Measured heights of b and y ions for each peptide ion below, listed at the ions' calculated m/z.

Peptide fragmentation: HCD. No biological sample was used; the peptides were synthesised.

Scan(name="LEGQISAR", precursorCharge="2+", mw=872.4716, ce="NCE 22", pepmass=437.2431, mz=[175.119, 243.134, 246.156, 287.669, 300.155, 316.180, 333.188, 380.701, 446.272, 541.298, 574.331, 628.330, 631.352, 699.367, 760.395], h=[1, 49, 2, 1, 3, 1, 15, 2, 17, 2, 4, 1, 100, 1, 19], ion=["y1", "b2", "y2", "y5 2+", "b3", "y6 2+", "y3", "y7 2+", "y4", "b5", "y5", "b6", "y6", "b7", "y7"])

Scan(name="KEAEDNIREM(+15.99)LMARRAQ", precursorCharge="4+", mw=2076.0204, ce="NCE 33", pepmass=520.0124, mz=[147.076, 201.122, 218.114, 258.145, 329.182, 374.215, 423.242, 426.557, 458.225, 464.252, 478.743, 496.760, 502.266, 540.608, 561.281, 573.251, 583.623, 607.302, 616.782, 644.324, 650.316, 673.324], h=[28, 2, 1, 4, 2, 1, 2, 1, 1, 2, 1, 3, 23, 8, 2, 3, 7, 68, 3, 14, 100, 2], ion=["y1", "y5 3+", "y2", "b2", "b3", "y3", "y7 2+", "y10 3+", "b4", "y11 3+", "b8 2+", "y8 2+", "y12 3+", "y13 3+", "y9 2+", "b5", "y14 3+", "y15 3+", "b10 2+", "b16 3+", "y16 3+", "b11 2+"])

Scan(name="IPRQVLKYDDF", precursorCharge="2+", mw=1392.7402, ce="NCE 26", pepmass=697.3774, mz=[166.086, 281.113, 367.245, 396.140, 418.279, 499.811, 557.324, 559.203, 592.309, 594.372, 614.838, 640.835, 687.298, 707.456, 800.383, 835.551, 998.615, 1280.663], h=[8, 12, 3, 2, 9, 37, 71, 15, 6, 14, 100, 28, 17, 40, 5, 49, 7, 3], ion=["y1", "y2", "b3", "y3", "b7 2+", "b8 2+", "b9 2+", "y4", "y9 2+", "b5", "b10 2+", "y10 2+", "y5", "b6", "y6", "b7", "b8", "y10"])

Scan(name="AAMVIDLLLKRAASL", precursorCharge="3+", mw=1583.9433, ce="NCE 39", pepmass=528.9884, mz=[132.102, 143.081, 219.134, 274.122, 379.748, 436.290, 492.832, 517.309, 550.345, 606.887, 645.404, 656.422, 721.942, 758.488, 871.572, 984.656, 1099.683, 1212.767], h=[86, 58, 22, 18, 14, 15, 29, 32, 52, 53, 68, 41, 11, 100, 96, 45, 100, 34], ion=["y1", "b2", "y2", "b3", "y7 2+", "y8 2+", "y9 2+", "y5", "y10 2+", "y11 2+", "y6", "y12 2+", "y13 2+", "y7", "y8", "y9", "y10", "y11"])

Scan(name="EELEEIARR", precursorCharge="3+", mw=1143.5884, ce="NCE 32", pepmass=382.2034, mz=[175.119, 201.632, 258.174, 259.092, 322.696, 331.220, 372.177, 387.217, 402.257, 443.759, 508.280, 515.341, 644.384, 773.426], h=[28, 4, 24, 8, 49, 1, 5, 100, 6, 90, 10, 5, 4, 2], ion=["y1", "y3 2+", "y4 2+", "b2", "y5 2+", "y2", "b3", "y6 2+", "y3", "y7 2+", "y8 2+", "y4", "y5", "y6"])

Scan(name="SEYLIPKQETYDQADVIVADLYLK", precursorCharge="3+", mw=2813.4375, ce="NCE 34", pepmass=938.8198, mz=[147.113, 217.082, 260.197, 380.145, 423.260, 493.229, 536.344, 595.309, 606.313, 651.371, 722.408, 821.477, 833.902, 934.561, 1033.629, 1105.073, 1148.656, 1219.693, 1347.752, 1462.779], h=[14, 45, 14, 100, 17, 45, 16, 3, 8, 16, 24, 29, 3, 30, 6, 3, 15, 10, 3, 5], ion=["y1", "b2", "y2", "b3", "y3", "b4", "y4", "b10 2+", "b5", "y5", "y6", "y7", "b14 2+", "y8", "y9", "y19 2+", "y10", "y11", "y12", "y13"])

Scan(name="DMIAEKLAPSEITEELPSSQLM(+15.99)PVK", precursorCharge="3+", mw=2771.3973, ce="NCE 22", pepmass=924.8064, mz=[147.113, 247.075, 343.234, 431.196, 490.269, 501.768, 558.310, 560.238, 593.295, 603.353, 649.837, 687.353, 688.333, 700.361, 737.877, 764.882, 801.417, 818.444, 829.403, 872.455, 885.945, 905.476, 934.471, 950.982, 969.507, 1002.529, 1056.539, 1115.613, 1142.075, 1185.582, 1215.593, 1244.656, 1298.666, 1373.698, 1399.714, 1474.746, 1657.799, 1770.883], h=[4, 3, 22, 2, 6, 30, 6, 2, 4, 2, 7, 1, 1, 7, 2, 6, 8, 4, 29, 45, 11, 3, 1, 4, 1, 100, 1, 7, 1, 5, 5, 5, 8, 2, 3, 1, 3, 5], ion=["y1", "b2", "y3", "b4", "y4", "y9 2+", "y10 2+", "b5", "b11 2+", "y5", "b12 2+", "y12 2+", "b6", "b13 2+", "y13 2+", "b14 2+", "b7", "y7", "b15 2+", "b8", "b16 2+", "y8", "b17 2+", "y17 2+", "b9", "y9", "b10", "y10", "b21 2+", "b11", "b22 2+", "y11", "b12", "y12", "b13", "y13", "b15", "b16"])

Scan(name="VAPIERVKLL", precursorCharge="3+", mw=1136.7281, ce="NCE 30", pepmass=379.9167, mz=[132.102, 171.113, 245.186, 373.281, 379.250, 383.235, 435.792, 484.319, 519.837, 628.450, 757.493, 870.577, 967.630], h=[19, 33, 24, 5, 10, 3, 23, 100, 19, 6, 45, 37, 3], ion=["y1", "b2", "y2", "y3", "y6 2+", "b7 2+", "y7 2+", "y8 2+", "y9 2+", "y5", "y6", "y7", "y8"])

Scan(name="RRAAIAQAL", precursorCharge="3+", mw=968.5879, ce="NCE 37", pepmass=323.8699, mz=[132.102, 157.108, 192.627, 203.139, 228.146, 284.688, 313.210, 320.206, 384.235, 455.284, 568.368, 639.405, 767.464], h=[100, 15, 23, 16, 83, 71, 6, 63, 34, 27, 42, 45, 6], ion=["y1", "b2 2+", "b3 2+", "y2", "b4 2+", "b5 2+", "b2", "b6 2+", "b7 2+", "b4", "b5", "b6", "b7"])

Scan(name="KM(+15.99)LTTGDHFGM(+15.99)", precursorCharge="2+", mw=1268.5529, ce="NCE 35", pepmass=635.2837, mz=[166.053, 223.075, 276.138, 296.162, 370.143, 389.222, 441.177, 450.716, 490.269, 507.202, 524.250, 552.761, 591.317, 622.229, 648.339, 679.250, 763.365, 780.298, 881.346, 900.424, 994.430, 1047.493, 1141.465], h=[99, 85, 45, 2, 52, 14, 2, 100, 5, 36, 18, 24, 5, 8, 3, 27, 53, 37, 45, 25, 46, 3, 13], ion=["y1", "y2", "b2", "b5 2+", "y3", "b3", "y8 2+", "b8 2+", "b4", "y4", "b9 2+", "b10 2+", "b5", "y5", "b6", "y6", "b7", "y7", "y8", "b8", "y9", "b9", "y10"])

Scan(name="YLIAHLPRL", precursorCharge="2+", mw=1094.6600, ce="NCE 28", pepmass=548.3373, mz=[132.102, 277.155, 318.203, 353.722, 385.256, 390.239, 410.264, 461.276, 466.806, 482.790, 498.340, 598.335, 635.399, 706.436, 711.419, 819.520, 932.604], h=[3, 84, 29, 41, 40, 26, 81, 8, 31, 6, 40, 14, 80, 100, 15, 81, 5], ion=["y1", "b2", "y5 2+", "y6 2+", "y3", "b3", "y7 2+", "b4", "y8 2+", "b8 2+", "y4", "b5", "y5", "y6", "b6", "y7", "y8"])